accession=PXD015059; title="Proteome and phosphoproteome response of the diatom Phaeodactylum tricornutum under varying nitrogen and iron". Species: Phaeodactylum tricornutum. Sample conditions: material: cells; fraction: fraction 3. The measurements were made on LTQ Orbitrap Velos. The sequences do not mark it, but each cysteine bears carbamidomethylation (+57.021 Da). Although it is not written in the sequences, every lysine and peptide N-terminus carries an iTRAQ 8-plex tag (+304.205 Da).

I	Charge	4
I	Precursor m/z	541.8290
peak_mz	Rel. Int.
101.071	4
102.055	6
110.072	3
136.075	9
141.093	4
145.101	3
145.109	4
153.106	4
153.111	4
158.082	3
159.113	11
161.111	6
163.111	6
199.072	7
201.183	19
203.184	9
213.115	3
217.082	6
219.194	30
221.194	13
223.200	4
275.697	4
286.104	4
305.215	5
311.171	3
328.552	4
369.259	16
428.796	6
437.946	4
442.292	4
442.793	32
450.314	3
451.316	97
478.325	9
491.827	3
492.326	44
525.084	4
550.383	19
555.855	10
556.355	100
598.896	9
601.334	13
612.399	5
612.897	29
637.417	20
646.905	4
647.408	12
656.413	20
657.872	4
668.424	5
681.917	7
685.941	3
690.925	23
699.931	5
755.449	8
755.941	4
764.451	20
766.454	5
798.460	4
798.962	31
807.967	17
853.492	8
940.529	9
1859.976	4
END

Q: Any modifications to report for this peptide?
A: None to report.

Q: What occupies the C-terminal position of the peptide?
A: Lysine, written K.

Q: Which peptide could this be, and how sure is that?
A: KFVQISSESVK, very strong

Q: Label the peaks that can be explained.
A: 101.07 = immonium Q; 102.06 = immonium E; 199.07 = internal-SE-H2O; 217.08 = internal-SE; 275.70 = y2^2+; 305.22 = tag ion; 369.26 = b1^2+; 442.79 = b2^2+; 451.32 = y1; 492.33 = b3^2+; 550.38 = y2; 556.36 = b4^2+; 612.90 = b5^2+; 637.42 = y3; 647.41 = b6-H2O^2+; 656.41 = b6^2+; 690.93 = b7-H2O^2+; 699.93 = b7^2+; 755.45 = b8-H2O^2+; 755.94 = b8-NH3^2+; 764.45 = b8^2+; 766.45 = y4; 798.96 = b9-H2O^2+; 807.97 = b9^2+; 853.49 = y5; 940.53 = y6